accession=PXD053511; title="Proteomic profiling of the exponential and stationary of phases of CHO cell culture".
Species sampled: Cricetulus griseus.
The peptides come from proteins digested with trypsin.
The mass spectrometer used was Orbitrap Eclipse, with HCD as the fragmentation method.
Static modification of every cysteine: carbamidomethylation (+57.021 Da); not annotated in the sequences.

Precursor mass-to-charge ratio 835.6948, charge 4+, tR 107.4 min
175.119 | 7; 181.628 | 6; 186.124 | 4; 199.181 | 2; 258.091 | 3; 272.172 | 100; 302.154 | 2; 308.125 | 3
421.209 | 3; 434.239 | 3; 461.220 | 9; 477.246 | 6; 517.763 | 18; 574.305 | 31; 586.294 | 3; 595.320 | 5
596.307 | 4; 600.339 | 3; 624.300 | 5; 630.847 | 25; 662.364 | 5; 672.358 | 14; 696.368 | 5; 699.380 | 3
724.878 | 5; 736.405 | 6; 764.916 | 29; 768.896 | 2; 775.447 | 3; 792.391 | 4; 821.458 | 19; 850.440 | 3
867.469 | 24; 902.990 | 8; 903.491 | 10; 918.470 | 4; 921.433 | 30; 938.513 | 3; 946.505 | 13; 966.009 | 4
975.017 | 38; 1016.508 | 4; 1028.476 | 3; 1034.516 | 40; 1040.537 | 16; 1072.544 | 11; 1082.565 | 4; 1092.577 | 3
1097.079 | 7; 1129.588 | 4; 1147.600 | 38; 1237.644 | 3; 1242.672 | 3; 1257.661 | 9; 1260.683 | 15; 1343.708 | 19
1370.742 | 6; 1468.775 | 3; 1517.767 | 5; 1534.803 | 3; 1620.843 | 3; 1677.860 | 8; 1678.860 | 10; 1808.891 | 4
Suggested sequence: SPLGGPDPAELLLMGSYLGKPGPPQPALAQDPR, probability 75% / PSLGGPDPAELLLMGSYLGKPGPPQPALAQDPR, probability 25%
Measured neutral mass: 3338.750 Da
Peak identities, taking the likeliest candidate: y1 at 175.119, y2 at 272.172, y5 at 586.294, y6 at 699.380, y8 at 867.469, y8 2+ at 434.239, y10 at 1092.577, y11 2+ at 595.320, y13 at 1343.708, y13 2+ at 672.358, y14 2+ at 736.405, y15 2+ at 764.916, y16 2+ at 821.458, y17 2+ at 902.990, y18 2+ at 946.505, y19 2+ at 975.017, y20 2+ at 1040.537, y21 2+ at 1097.079, b7 at 624.300, b9 at 792.391, b10 at 921.433, b11 at 1034.516, b12 at 1147.600, b13 at 1260.683, b31 2+ at 1534.803, y8-NH3 at 850.440, y19-H2O 2+ at 966.009, b11-H2O at 1016.508, b12-H2O at 1129.588, b13-H2O at 1242.672, b16-H2O at 1517.767, b30-NH3 2+ at 1468.775, a7 at 596.307, int GK at 186.124, int LMG at 302.154, int GSY at 308.125, int GSYL at 421.209, int PGPPQ at 477.246, y17 2+ isotope at 903.491